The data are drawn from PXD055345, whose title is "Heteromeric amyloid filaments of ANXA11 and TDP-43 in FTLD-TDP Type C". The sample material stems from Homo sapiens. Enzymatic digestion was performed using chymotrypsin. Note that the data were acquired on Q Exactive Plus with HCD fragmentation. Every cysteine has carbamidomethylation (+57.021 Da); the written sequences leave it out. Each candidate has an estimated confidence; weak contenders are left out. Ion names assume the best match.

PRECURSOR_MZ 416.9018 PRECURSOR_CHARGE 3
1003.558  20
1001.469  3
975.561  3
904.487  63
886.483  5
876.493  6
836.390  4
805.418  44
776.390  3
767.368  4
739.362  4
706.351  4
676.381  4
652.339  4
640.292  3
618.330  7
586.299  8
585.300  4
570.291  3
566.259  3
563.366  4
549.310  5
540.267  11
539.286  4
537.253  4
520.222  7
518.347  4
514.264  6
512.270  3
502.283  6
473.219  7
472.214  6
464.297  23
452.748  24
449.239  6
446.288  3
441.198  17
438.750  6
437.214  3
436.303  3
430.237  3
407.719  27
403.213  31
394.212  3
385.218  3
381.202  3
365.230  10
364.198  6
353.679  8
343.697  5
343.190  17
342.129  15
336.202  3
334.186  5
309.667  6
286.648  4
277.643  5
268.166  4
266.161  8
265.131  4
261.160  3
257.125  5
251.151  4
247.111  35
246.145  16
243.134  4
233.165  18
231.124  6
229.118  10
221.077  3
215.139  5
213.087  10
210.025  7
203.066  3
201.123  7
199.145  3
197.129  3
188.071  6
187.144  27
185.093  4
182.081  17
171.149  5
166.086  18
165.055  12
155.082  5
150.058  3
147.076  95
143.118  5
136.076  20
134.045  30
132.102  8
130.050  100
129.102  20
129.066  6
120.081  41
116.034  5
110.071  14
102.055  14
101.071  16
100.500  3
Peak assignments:
132.10	y1
246.15	y2
449.24	b4
706.35	b6
805.42	b7
904.49	b8
1003.56	b9
229.12	y2-17
886.48	b8-18
876.49	a8
975.56	a9
101.07	imm Q
102.06	imm E
120.08	imm F
Match: TFLSQEVVVNL (90%)
PTMs: none
Monoisotopic mass: 1247.6762 Da
Bonds covered: 6 of 10
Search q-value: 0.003
Species: Homo sapiens
Measured neutral mass: 1247.684 Da